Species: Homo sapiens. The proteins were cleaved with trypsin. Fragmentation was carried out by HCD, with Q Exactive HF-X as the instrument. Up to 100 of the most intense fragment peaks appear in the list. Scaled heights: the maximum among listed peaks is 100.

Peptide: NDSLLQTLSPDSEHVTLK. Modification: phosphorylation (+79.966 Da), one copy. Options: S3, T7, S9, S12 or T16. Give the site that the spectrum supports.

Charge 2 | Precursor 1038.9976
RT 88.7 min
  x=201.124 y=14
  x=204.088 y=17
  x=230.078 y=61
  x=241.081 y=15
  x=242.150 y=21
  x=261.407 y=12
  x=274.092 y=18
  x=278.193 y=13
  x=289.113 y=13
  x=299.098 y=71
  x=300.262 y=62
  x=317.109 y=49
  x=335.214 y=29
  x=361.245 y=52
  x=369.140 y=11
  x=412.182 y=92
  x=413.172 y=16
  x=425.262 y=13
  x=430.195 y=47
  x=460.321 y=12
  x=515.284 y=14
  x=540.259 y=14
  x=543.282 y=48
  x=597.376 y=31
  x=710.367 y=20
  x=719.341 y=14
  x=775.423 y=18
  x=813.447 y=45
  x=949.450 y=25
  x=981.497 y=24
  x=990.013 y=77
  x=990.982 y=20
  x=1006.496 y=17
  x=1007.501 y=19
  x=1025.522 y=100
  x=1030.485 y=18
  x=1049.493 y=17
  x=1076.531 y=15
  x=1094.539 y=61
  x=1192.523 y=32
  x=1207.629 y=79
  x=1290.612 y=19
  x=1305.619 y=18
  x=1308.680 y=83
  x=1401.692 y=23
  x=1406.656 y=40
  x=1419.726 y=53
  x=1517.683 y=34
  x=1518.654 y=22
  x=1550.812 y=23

The observation of y10 at 1192.523 and y11 at 1305.619 is consistent with S9 and inconsistent with T7. On the basis of y7 at 813.447 and y9 at 1025.522, the site that fits is S9, not S12. Compatible with b3 at 317.109, b4 at 430.195 and b5 at 543.282: S9. Not compatible: S3. The residue carrying it is S9: NDSLLQTLS(ph)PDSEHVTLK.

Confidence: 99%
Peak assignments:
y3	361.25
y4	460.32
y5	597.38
y7	813.45
y9	1025.52
y10	1192.52
y11	1305.62
y12	1406.66
b2	230.08
b3	317.11
b4	430.20
b5	543.28
y9-18	1007.50
y10-98	1094.54
y11-98	1207.63
y12-98	1308.68
y13-17	1517.68
y14-98^2	775.42
b3-18	299.10
b4-18	412.18
b4-17	413.17
a3	289.11
a5	515.28
precursor-98^2	990.01
precursor-17^2	1030.49
SL internal	201.12
LQ internal	242.15